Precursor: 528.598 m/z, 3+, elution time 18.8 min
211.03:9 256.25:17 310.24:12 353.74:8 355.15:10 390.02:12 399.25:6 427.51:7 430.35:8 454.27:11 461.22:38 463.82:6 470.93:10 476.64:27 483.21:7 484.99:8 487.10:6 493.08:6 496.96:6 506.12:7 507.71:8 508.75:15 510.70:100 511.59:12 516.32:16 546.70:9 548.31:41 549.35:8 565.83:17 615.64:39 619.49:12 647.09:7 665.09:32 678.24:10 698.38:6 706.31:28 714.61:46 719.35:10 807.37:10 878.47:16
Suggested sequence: SDRFTAEASASASRK
Estimated confidence: almost certain
Could also be: n/a
Calculated mass: 1582.7699 Da
Explained intensity: 33%
Protein's organism: Cutibacterium granulosum
Precursor neutral mass: 1582.772 Da
Ions assigned: 548.31 [y_5], 461.22 [y_4], 706.31 [y_7], 878.47 [b_8], 619.49 [y_6], 310.24 [y_6^2], 390.02 [y_3], 719.35 [b_14^2], 678.24 [b_6], 807.37 [b_7], 549.35 [y_5 M+1], 353.74 [y_7^2], 483.21 [b_9^2], 506.12 [b_4]

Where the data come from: Source organism: Cutibacterium granulosum DSM 20700. The enzyme used for digestion was trypsin. The mass spectrometer used was Orbitrap Fusion Lumos, with CID as the fragmentation method. Low-resolution MS/MS; allow 0.5 m/z on fragment masses.